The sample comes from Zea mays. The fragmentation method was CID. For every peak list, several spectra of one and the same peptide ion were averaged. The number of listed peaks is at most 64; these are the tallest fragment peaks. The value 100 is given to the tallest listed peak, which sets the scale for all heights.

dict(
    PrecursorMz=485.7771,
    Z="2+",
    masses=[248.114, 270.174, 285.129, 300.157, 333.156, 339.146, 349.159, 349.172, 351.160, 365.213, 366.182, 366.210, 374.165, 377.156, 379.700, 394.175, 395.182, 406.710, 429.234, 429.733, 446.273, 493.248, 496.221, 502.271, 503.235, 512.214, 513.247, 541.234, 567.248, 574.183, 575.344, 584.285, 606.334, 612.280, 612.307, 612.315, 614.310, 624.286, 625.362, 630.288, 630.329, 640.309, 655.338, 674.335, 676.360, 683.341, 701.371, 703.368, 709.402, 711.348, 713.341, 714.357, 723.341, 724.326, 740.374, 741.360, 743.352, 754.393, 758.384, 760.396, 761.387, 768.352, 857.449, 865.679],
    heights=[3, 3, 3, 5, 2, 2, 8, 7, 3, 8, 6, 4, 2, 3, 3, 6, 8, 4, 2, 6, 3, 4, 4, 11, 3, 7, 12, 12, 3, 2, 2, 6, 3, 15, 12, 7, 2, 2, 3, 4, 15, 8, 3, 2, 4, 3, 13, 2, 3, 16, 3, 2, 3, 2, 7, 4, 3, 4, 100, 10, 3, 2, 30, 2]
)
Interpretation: IVGAQHFAK
ID confidence: 0.99
Monoisotopic mass: 969.5396 Da; Order taken from the database: F7-K9
Interpreted peaks:
365.21,y3
502.27,y4
630.33,y5
701.37,y6
758.38,y7
379.70,y7++
857.45,y8
429.23,y8++
270.17,b3
606.33,b6
741.36,y7-NH3
285.13,int. HF
394.18,int. GAQH
366.21,y3 13C